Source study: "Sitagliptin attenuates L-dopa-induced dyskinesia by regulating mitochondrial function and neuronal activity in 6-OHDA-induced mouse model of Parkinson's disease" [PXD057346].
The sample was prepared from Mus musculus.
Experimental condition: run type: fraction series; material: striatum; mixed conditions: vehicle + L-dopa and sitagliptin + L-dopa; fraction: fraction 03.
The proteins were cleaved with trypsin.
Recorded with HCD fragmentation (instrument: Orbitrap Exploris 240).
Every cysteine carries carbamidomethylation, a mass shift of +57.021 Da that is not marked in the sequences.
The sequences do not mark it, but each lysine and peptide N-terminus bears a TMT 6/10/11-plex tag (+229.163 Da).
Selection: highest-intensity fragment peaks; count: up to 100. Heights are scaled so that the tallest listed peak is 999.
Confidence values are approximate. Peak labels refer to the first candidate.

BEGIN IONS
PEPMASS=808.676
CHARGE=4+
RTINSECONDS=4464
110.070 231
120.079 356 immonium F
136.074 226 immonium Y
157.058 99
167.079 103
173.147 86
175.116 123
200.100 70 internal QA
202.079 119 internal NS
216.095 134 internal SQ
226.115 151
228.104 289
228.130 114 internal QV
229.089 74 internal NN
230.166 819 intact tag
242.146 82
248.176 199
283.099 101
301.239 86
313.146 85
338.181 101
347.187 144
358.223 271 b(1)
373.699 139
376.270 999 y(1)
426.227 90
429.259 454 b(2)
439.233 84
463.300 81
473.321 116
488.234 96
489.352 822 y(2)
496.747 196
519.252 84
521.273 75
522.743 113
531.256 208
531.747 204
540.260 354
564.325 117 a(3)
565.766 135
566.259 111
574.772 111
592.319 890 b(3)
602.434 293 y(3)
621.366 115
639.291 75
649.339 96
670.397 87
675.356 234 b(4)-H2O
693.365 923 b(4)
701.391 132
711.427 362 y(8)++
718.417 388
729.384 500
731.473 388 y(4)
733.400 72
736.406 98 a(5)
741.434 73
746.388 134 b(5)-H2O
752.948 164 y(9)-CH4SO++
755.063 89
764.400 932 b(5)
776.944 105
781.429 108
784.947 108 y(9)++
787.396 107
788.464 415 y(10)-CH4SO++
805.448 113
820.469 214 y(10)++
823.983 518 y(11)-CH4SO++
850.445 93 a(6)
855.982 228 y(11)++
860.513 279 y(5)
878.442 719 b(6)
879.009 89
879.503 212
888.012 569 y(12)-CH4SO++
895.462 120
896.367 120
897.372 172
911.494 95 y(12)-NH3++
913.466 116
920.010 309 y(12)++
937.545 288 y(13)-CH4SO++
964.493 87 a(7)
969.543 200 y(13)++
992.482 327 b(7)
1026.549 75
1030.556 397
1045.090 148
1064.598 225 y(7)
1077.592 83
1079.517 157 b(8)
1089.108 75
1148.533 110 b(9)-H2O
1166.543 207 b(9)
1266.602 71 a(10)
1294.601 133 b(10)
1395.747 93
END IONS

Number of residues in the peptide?
The peptide is 23 residues long.

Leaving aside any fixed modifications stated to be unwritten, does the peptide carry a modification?
Yes. Modification list: oxidation on M15.

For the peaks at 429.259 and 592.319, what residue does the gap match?
Observed difference: 163.060. Matching residue: tyrosine (Y). Residue mass: 163.063.

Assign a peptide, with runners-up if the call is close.
QAYTANNSSQVQAAM[Oxidation]KGFEEIIK (prob. 99%)

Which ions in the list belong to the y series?
y1, y2, y3, y4, y5, y7, y8, y9, y10, y11, y12 and y13.

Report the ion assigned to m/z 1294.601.
The peak at m/z 1294.601 is b(10): the first 10 residues (QAYTANNSSQ), charge 1+.